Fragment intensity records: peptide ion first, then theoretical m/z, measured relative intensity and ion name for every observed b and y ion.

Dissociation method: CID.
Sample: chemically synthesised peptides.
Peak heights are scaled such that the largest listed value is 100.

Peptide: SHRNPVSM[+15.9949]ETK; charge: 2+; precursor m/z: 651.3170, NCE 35
picco 225.098: 6 <b2>
picco 248.160: 49 <y2>
picco 306.139: 1 <y5++>
picco 377.203: 7 <y3>
picco 381.199: 10 <b3>
picco 404.199: 3 <y7++>
picco 461.221: 3 <y8++>
picco 463.219: 18 <b8++>
picco 495.242: 40 <b4>
picco 524.238: 14 <y4>
picco 527.740: 31 <b9++>
picco 539.271: 20 <y9++>
picco 578.264: 91 <b10++>
picco 592.295: 35 <b5>
picco 607.801: 13 <y10++>
picco 611.271: 59 <y5>
picco 691.363: 55 <b6>
picco 778.395: 10 <b7>
picco 807.392: 26 <y7>
picco 921.435: 18 <y8>
picco 925.431: 18 <b8>
picco 1054.474: 100 <b9>
picco 1077.536: 18 <y9>
picco 1155.521: 21 <b10>

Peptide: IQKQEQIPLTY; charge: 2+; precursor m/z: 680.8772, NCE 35
picco 242.150: 4 <b2>
picco 283.129: 14 <y2>
picco 370.245: 1 <b3>
picco 378.206: 1 <b6++>
picco 396.213: 1 <y3>
picco 434.748: 1 <b7++>
picco 483.274: 1 <b8++>
picco 493.266: 92 <y4>
picco 498.303: 3 <b4>
picco 539.816: 4 <b9++>
picco 590.340: 21 <b10++>
picco 606.350: 13 <y5>
picco 624.335: 2 <y10++>
picco 627.346: 20 <b5>
picco 734.408: 2 <y6>
picco 755.405: 12 <b6>
picco 863.451: 1 <y7>
picco 868.489: 100 <b7>
picco 965.541: 1 <b8>
picco 991.509: 3 <y8>
picco 1078.625: 11 <b9>
picco 1119.604: 12 <y9>
picco 1179.673: 1 <b10>
picco 1247.663: 1 <y10>

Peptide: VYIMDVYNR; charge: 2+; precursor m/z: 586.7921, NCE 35
picco 175.119: 2 <y1>
picco 263.139: 49 <b2>
picco 276.150: 1 <y4++>
picco 289.162: 7 <y2>
picco 333.664: 1 <y5++>
picco 376.223: 29 <b3>
picco 399.184: 9 <y6++>
picco 452.225: 30 <y3>
picco 455.726: 19 <y7++>
picco 507.264: 13 <b4>
picco 537.258: 8 <y8++>
picco 551.294: 20 <y4>
picco 622.291: 8 <b5>
picco 666.321: 52 <y5>
picco 721.359: 20 <b6>
picco 797.361: 75 <y6>
picco 884.422: 7 <b7>
picco 910.445: 100 <y7>
picco 998.465: 3 <b8>
picco 1073.508: 4 <y8>